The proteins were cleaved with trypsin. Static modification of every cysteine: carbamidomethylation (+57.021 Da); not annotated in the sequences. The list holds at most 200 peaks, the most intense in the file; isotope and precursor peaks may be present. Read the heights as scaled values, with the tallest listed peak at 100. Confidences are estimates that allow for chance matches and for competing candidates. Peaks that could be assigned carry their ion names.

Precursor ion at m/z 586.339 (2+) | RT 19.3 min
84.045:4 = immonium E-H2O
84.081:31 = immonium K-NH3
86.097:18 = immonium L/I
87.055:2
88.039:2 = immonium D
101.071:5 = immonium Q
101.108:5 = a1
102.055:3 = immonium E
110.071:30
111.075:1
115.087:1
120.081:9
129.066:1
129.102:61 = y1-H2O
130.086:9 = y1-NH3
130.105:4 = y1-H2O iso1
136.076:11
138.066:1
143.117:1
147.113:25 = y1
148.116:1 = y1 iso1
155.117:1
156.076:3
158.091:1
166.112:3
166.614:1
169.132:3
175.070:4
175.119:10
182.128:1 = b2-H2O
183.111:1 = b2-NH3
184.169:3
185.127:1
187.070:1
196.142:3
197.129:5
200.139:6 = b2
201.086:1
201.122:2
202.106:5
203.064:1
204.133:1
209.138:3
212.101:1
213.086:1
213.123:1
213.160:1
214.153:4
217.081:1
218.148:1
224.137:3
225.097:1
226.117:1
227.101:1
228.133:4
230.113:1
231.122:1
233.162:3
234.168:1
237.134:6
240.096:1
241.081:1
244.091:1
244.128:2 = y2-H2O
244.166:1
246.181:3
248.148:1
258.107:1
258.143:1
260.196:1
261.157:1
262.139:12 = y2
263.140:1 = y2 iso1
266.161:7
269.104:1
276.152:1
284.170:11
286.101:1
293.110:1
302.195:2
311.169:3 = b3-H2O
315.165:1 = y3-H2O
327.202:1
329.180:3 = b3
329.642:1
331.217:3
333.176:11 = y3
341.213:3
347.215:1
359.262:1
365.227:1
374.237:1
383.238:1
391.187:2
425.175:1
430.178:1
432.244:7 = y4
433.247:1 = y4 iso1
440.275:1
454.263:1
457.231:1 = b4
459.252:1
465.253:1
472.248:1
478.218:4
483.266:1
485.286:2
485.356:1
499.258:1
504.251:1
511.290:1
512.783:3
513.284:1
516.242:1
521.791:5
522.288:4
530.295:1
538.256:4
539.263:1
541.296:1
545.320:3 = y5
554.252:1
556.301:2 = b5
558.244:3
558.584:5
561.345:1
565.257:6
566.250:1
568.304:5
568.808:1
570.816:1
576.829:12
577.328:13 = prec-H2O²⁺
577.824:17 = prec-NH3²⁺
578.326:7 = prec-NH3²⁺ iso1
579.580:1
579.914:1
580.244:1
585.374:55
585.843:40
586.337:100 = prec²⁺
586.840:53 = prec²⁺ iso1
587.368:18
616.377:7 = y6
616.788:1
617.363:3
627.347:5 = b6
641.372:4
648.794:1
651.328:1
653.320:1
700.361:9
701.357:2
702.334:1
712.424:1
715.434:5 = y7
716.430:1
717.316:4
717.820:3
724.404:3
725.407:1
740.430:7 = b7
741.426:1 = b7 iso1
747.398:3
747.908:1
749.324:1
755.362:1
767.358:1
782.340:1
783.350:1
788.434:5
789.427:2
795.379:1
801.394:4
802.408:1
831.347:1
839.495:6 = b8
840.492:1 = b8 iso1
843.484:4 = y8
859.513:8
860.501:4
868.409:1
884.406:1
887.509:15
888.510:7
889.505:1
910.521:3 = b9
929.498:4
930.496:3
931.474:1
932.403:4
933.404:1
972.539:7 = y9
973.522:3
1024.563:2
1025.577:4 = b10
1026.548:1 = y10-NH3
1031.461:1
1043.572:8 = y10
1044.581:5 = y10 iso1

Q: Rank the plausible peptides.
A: KAEQVAIVADK
Reliability: 99%